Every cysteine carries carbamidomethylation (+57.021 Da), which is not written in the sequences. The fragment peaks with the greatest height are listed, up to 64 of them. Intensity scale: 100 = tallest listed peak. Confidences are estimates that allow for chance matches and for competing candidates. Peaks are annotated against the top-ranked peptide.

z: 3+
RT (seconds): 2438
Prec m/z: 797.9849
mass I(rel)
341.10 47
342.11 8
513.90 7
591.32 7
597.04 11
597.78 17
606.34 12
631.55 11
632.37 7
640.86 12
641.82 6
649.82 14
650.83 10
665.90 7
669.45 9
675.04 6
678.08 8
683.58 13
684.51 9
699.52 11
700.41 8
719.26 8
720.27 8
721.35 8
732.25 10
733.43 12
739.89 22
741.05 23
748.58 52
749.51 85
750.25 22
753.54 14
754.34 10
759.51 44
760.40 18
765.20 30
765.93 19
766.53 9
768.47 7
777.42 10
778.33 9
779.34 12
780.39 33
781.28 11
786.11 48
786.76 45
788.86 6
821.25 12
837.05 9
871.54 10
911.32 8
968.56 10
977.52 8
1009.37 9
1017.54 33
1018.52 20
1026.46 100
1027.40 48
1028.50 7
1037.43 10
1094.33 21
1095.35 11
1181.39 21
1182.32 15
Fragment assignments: 341.10 is y3 | 821.25 is y7 | 1037.43 is y9 | 1094.33 is y10 | 1181.39 is y11 | 591.32 is y11++ | 780.39 is b8 | 911.32 is b9 | 513.90 is b10++ | 649.82 is b13++ | 786.11 is b16++ | 837.05 is b17++ | 669.45 is b14-H2O++ | 777.42 is b16-H2O++ | 871.54 is b18-H3PO4++ | 977.52 is b20-H3PO4++ | 1017.54 is b20-H2O++ | 606.34 is b12++ or y12-H3PO4++ | 640.86 is b13-H2O++ or y19-H3PO4+++ | 1009.37 is y19++ or b10-NH3 | 1026.46 is b10 or b20++ | 765.20 is parent-H3PO4+++ | 781.28 is b8 M+1 | 1095.35 is y10 M+1 | 1182.32 is y11 M+1
Sequence: TGSEHNGPMDGQSGSETS[+79.9663]PDPPK
Confidence: 0.95
Molecular formula: C92H143N28O43PS
Monoisotopic mass: 2390.9322 Da
Error: +0.3 ppm
Intensity explained: 44%
Cleavages seen: 9 of 22
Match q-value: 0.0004
Source protein: Heat shock 70 kDa protein 4L (Hspa4l, P48722)
Location: 802-824
Species: Mus musculus
Neutral mass: 2390.933 Da

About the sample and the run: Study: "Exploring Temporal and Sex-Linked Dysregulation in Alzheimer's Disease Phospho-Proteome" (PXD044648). Species: Mus musculus. Sample conditions: material: hippocampus; time: 9 months of age; extract: TiO2-enriched phosphopeptides. enzyme=trypsin. Acquisition: CID on LTQ Orbitrap Elite. Fragments were measured at unit resolution, so match them within 0.5 m/z.